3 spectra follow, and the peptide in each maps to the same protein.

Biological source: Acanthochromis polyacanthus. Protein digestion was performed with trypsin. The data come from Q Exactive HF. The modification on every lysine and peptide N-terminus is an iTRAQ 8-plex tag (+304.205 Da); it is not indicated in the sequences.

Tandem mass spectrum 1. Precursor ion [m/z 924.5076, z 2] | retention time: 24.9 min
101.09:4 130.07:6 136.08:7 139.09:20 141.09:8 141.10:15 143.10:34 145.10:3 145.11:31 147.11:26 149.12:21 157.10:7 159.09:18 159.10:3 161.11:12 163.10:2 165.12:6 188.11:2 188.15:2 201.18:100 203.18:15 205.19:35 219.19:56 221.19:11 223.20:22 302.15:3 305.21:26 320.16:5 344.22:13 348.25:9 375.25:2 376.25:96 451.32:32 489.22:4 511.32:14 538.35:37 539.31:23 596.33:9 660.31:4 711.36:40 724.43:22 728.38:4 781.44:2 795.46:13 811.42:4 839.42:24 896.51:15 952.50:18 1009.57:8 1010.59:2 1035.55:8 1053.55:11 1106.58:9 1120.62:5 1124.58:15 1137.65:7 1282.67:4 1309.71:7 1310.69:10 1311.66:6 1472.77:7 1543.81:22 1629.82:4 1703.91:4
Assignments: 451.32 y1 +K, 538.35 y2 +S, 724.43 y3 +W, 795.46 y4 +A, 896.51 y5 +T, 1137.65 y7 +QL, 1472.77 y10 +YGD, 376.25 b1 +A, 539.31 b2 +Y, 596.33 b3 +G, 711.36 b4 +D, 839.42 b5 +Q, 952.50 b6 +L, 1053.55 b7 +T, 1124.58 b8 +A, 1120.62 y7-NH3, 1035.55 b7-H2O, 1106.58 b8-H2O, 348.25 a1, 511.32 a2, 811.42 a5, 136.08 imm. Y, 159.09 imm. W, 305.21 intact tag
Sequence: AYGDQLTAWSK
ID confidence: 0.99
Could also be: none close

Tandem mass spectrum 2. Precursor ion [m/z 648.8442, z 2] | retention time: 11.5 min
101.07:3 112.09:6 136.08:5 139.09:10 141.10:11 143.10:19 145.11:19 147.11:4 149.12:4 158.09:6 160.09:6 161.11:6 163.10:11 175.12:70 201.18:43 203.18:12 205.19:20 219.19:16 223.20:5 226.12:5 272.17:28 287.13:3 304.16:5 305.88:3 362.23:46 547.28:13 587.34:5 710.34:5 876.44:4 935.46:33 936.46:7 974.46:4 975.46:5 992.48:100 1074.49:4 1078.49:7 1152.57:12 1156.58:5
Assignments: 175.12 y1 +R, 304.16 y2 +E, 547.28 y5 +GSV, 710.34 y6 +Y, 935.46 y8 +PQ, 362.23 b1 +G, 587.34 b3 +PQ, 158.09 y1-NH3, 287.13 y2-NH3, 876.44 b6-H2O, 101.07 imm. Q, 112.09 imm. R-NH3, 136.08 imm. Y
Sequence: GPQYGSVER
ID confidence: 0.98
Could also be: none close

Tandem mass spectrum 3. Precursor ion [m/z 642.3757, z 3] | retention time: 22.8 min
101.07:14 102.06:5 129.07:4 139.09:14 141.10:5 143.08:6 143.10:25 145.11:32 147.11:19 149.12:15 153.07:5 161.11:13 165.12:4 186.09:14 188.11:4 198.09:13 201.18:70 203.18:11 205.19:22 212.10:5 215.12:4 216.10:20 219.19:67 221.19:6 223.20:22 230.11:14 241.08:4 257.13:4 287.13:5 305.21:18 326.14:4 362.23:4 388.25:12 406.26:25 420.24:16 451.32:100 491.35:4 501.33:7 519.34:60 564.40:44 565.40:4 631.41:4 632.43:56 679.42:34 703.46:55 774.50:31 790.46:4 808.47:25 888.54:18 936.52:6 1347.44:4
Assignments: 451.32 y1 +K, 564.40 y2 +L, 679.42 y3 +D, 808.47 y4 +E, 936.52 y5 +Q, 406.26 b1 +T, 519.34 b2 +I, 632.43 b3 +L, 703.46 b4 +A, 774.50 b5 +A, 888.54 b6 +N, 501.33 b2-H2O, 491.35 a2, 143.08 AA internal, 186.09 AN internal, 198.09 NT-H2O internal, 212.10 TQ-H2O internal, 216.10 NT internal, 230.11 TQ internal, 257.13 AAN internal, 287.13 ANT internal, 101.07 imm. Q, 102.06 imm. E, 305.21 intact tag
Sequence: TILAANTQEDLK
ID confidence: 0.99
Could also be: none close

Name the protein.
Protein kinase C and casein kinase substrate in neurons 1a (A0A3Q1F9L7).

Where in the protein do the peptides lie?
AYGDQLTAWSK (54-64), GPQYGSVER (73-81), TILAANTQEDLK (273-284).

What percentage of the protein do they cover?
Coverage: 32 of 439 residues, 7%.